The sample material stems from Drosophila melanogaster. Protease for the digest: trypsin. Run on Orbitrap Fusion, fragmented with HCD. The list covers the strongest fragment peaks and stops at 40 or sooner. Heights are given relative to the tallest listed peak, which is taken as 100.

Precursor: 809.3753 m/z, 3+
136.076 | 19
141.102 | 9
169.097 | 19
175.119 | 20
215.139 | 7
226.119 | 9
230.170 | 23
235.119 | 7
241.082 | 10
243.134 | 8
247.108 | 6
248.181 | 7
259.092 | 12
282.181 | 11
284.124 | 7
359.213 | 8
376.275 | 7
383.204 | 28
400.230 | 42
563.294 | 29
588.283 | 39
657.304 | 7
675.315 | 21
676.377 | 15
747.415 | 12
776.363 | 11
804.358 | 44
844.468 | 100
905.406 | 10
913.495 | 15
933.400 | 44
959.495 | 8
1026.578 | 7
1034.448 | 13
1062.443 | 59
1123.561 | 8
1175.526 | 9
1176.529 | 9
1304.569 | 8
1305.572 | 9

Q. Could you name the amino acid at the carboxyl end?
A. Arginine, i.e. R.

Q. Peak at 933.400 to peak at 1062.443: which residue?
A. With a residue mass of 129.043, glutamate (E) matches the gap of 129.043.

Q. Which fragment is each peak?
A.
y1	175.119
y3	400.230
y4	563.294
y5	676.377
y6	747.415
y7	844.468
y8	959.495
b1	359.213
b3	588.283
b4	675.315
b5	804.358
b6	933.400
b7	1062.443
b8	1175.526
b9	1304.569
y3-NH3	383.204
b4-H2O	657.304
a5	776.363
a6	905.406
a7	1034.448
int PA-CO	141.102
int PA	169.097
int EL-CO	215.139
int PQ	226.119
int EE-H2O	241.082
int EL	243.134
int EE	259.092
int PAL	282.181
int DPA	284.124
imm. Y	136.076
whole tag	230.170
b8 iso1	1176.529
b9 iso1	1305.572

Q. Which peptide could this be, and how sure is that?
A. [+229.1629]-ENDSEEELEYDPALYPQR [confident]

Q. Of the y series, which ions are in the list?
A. y1, y3, y4, y5, y6, y7 and y8.